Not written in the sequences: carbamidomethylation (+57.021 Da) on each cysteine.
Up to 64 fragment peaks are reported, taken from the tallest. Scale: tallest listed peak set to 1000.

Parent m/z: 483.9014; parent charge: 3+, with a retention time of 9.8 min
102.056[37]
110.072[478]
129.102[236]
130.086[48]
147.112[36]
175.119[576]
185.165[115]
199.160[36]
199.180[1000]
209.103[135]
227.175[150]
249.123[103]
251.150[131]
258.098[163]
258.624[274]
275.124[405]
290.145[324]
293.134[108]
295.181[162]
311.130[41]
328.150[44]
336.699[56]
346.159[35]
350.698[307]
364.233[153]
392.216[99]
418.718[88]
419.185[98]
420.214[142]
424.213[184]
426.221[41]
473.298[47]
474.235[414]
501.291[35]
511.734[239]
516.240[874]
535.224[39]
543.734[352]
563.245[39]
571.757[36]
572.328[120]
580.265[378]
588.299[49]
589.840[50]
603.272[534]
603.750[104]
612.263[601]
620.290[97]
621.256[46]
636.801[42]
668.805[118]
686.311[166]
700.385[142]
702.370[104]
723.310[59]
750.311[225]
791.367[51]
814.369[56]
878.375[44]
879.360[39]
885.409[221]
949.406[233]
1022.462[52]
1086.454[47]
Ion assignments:
ion	m/z
imm(E)	102.056
imm(H)	110.072
y1	175.119
a2	199.180
internal-HA	209.103
b2	227.175
b4^2	251.150
y4^2	258.624
internal-HH	275.124
y2	290.145
y5-H2O^2	293.134
internal-HHA	346.159
b6^2	350.698
b3	364.233
y3	419.185
b7^2	424.213
a4	473.298
b4	501.291
y9-CH4SO^2	511.734
y4	516.240
y9-NH3^2	535.224
y9^2	543.734
b5	572.328
y10-CH4SO^2	580.265
y5	603.272
y10-NH3^2	603.750
y10^2	612.263
y11^2	668.805
y6-CH4SO	686.311
b6	700.385
y6	750.311
y7-CH4SO	814.369
y8-CH4SO	885.409
y8	949.406
y9-CH4SO	1022.462
y9	1086.454
Proposed peptide: LIHHAQM[Oxidation]SPEDR
How sure: 0.99
Other candidates: none close
Calculated monoisotopic mass: 1448.6830 Da | Precursor error: -0.5 ppm | Matched intensity: 78% | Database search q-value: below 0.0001

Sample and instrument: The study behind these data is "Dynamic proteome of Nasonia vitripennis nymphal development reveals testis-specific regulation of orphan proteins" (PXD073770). In terms of species, the sample is from Nasonia vitripennis. The protease used was trypsin. Spectrometer: Q Exactive HF.